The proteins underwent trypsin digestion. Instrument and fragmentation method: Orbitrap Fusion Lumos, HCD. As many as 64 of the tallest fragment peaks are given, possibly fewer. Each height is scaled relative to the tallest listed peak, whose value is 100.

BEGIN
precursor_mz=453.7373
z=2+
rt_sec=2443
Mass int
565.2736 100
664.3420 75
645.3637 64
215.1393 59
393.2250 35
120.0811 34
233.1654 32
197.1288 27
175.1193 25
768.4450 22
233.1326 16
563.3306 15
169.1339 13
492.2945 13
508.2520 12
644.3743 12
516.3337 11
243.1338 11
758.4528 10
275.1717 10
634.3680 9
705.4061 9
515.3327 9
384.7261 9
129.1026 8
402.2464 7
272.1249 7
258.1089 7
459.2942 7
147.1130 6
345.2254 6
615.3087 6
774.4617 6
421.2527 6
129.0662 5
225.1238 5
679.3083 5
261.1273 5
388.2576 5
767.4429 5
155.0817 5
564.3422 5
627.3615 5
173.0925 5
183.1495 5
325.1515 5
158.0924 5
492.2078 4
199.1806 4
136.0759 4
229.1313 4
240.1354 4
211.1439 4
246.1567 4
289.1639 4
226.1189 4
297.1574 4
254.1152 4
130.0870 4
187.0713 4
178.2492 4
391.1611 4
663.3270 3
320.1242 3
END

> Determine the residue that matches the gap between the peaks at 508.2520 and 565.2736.
The peaks are 57.0216 apart, matching glycine (G) with residue mass 57.0215.

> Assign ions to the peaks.
175.1193 (y1), 246.1567 (y2), 393.2250 (y3), 508.2520 (y4), 565.2736 (y5), 664.3420 (y6), 243.1338 (b2), 158.0924 (y1-NH3), 229.1313 (y2-NH3), 225.1238 (b2-H2O), 215.1393 (a2), 272.1249 (int VGD), 320.1242 (int GDF), 391.1611 (int GDFA), 120.0811 (immonium F)

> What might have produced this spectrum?
EIVGDFAR
Estimated confidence: high
Runners-up: none close

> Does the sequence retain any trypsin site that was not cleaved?
No.

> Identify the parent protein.
Glutamate synthase (NADPH) GltB3 subunit (Moth_1289, Q2RIY6), residues 207 to 214 (not unique: other genes encoding it, 1).

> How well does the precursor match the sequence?
The mass error is -0.7 ppm, as the calculated m/z is 453.7376.